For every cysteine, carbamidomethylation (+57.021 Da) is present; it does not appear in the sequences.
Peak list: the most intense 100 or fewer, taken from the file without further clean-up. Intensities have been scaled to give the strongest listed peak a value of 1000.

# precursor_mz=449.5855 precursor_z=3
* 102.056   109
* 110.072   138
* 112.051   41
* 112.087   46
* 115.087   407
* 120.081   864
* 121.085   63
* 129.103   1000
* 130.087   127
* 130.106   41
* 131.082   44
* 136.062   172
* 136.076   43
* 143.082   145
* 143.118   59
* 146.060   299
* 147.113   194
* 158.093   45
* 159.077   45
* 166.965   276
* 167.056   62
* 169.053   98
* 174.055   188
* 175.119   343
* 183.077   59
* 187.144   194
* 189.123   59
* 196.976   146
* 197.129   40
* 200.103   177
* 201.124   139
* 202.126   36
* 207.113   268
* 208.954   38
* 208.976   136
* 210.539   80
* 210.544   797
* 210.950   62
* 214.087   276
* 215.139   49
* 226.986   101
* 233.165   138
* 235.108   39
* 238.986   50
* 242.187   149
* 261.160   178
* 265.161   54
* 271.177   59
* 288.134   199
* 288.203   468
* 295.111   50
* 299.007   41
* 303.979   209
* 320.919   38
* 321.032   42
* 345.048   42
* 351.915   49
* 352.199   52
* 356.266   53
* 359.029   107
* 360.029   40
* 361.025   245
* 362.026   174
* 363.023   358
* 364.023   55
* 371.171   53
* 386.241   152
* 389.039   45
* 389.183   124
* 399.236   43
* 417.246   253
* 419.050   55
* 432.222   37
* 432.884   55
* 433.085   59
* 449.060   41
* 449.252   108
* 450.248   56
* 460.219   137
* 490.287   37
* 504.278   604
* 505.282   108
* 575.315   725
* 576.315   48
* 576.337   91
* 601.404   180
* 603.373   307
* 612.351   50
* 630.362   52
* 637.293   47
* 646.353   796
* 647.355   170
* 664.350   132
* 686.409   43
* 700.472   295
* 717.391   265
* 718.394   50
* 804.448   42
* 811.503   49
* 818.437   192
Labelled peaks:
102.056 → imm. E
112.087 → imm. R-NH3
158.093 → y1-NH3
175.119 → y1
242.187 → b2
265.161 → b4(2+)
271.177 → y2-NH3
288.203 → y2
371.171 → internal PW[Trp->Kynurenin]T-H2O
389.183 → internal PW[Trp->Kynurenin]T
399.236 → y3-H2O
417.246 → y3
460.219 → internal PW[Trp->Kynurenin]TA
504.278 → y4
505.282 → y4 13C
575.315 → y5
576.315 → y5 13C
612.351 → b5-H2O
630.362 → b5
646.353 → y6
647.355 → y6 13C
717.391 → y7
718.394 → y7 13C
818.437 → y8
Peptide candidates:
- KIPW[Trp->Kynurenin]TAAASELR, 85%
- another sequence or form, 15%
Chemical formula: C60H99N17O18
Monoisotopic mass: 1345.7354 Da
Precursor error: -0.5 ppm
Share of listed intensity explained: 31%
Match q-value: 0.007
Species: Mus musculus
Measured neutral mass: 1345.735 Da
Residues whose order the peaks leave open: K1-I2, P3-W4

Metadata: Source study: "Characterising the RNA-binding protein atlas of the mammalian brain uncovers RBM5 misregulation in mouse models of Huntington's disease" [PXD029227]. The sample material stems from Mus musculus. The proteins were cleaved with trypsin. Dissociation method: HCD.